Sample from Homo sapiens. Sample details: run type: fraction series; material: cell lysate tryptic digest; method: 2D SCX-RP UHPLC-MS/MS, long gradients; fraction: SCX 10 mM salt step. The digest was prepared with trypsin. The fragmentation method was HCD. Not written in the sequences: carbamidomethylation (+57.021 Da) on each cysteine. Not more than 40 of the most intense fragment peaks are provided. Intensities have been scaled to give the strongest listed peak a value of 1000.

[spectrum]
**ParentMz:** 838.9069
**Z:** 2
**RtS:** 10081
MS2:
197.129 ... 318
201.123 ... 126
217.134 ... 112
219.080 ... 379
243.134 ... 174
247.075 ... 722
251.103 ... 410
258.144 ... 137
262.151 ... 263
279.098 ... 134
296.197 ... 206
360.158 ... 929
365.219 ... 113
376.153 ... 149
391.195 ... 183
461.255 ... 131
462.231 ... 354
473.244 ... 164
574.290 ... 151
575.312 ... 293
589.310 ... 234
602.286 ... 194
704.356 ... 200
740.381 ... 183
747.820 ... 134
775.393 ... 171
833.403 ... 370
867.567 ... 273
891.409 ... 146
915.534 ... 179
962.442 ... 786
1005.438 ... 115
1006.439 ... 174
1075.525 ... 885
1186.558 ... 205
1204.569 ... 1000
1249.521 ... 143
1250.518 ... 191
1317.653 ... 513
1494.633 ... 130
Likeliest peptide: DMLLELEEQ[Deamidated]LAESR - 99%
Modifications: deamidation on Q9
Formula: C70H117N17O28S
Calculated monoisotopic mass: 1675.7975 Da
Precursor error: +1.1 ppm
Intensity explained: 67%
Protein match: Leucine-rich repeat flightless-interacting protein 1 (LRRFIP1, Q32MZ4)
Protein positions: 197-210
Order not shown by the fragments: D1-M2, S13-R14
Interpreted peaks:
a2 219.08
int(LE) 243.13
b2 247.08
y2 262.15
b3 360.16
y3 391.20
y4 462.23
b4 473.24
a5 574.29
y5 575.31
b5 602.29
y6 704.36
y7 833.40
y8 962.44
y9 1075.53
y10-H2O 1186.56
y10 1204.57
y11 1317.65